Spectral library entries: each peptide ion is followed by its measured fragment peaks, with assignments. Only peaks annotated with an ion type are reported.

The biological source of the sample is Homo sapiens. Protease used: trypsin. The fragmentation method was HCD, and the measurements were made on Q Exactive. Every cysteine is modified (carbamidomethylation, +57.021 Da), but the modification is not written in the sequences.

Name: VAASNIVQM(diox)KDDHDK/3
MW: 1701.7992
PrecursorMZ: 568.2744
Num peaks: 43
110.072 8 H immonium
115.087 7 int. AA-CO
129.103 13 y1-H2O
130.086 6 y1-NH3
143.082 10 int. AA
143.118 100 a2
147.113 10 y1
159.076 6 int. AS
171.113 90 b2
200.140 17 int. NI-CO
202.082 30 int. SN
228.135 14 int. NI
242.150 9 b3
253.094 14 int. DH
255.108 8 int. ASN-H2O
262.140 23 y2
273.120 32 int. ASN
315.166 12 int. SNI
344.158 9 int. AASN
386.203 21 int. ASNI
399.200 28 y3
496.212 5 y4-H2O
514.226 16 y4
516.211 10 y8-NH3(2+)
574.256 20 y9(2+)
611.240 5 y5-H2O
629.252 15 y5
630.798 10 y10(2+)
687.822 12 y11(2+)
722.332 6 y12-H2O(2+)
731.334 30 y12(2+)
757.346 8 y6
757.849 12 y13-H2O(2+)
766.855 39 y13(2+)
793.368 10 y14-H2O(2+)
802.374 28 y14(2+)
920.376 18 y7
1030.421 9 y8-H2O
1031.414 27 y8-NH3
1048.436 28 y8
1129.495 8 y9-H2O
1147.509 48 y9
1260.578 5 y10
Confidence in the match: 90%

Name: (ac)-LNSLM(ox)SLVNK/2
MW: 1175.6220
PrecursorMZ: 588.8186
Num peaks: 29
128.107 100 a1
129.102 20 y1-H2O
130.086 7 y1-NH3
147.113 15 y1
173.129 8 int. SL-CO
183.113 13 int. SL-H2O
201.123 5 int. SL
235.075 7 int. M(ox)S
243.147 4 y2-H2O
244.128 9 y2-NH3
252.134 12 b2-H2O
253.117 7 b2-NH3
261.156 39 y2
270.145 16 b2
330.149 4 int. SLM(ox)-H2O
339.167 9 b3-H2O
348.159 9 int. SLM(ox)
357.178 8 b3
360.225 19 y3
473.309 6 y4
560.341 21 y5
643.379 16 y6-CH4SO
707.375 23 y6
756.466 6 y7-CH4SO
820.461 8 y7
843.494 13 y8-CH4SO
907.490 21 y8
957.543 6 y9-CH4SO
1021.536 5 y9
Confidence in the match: 85%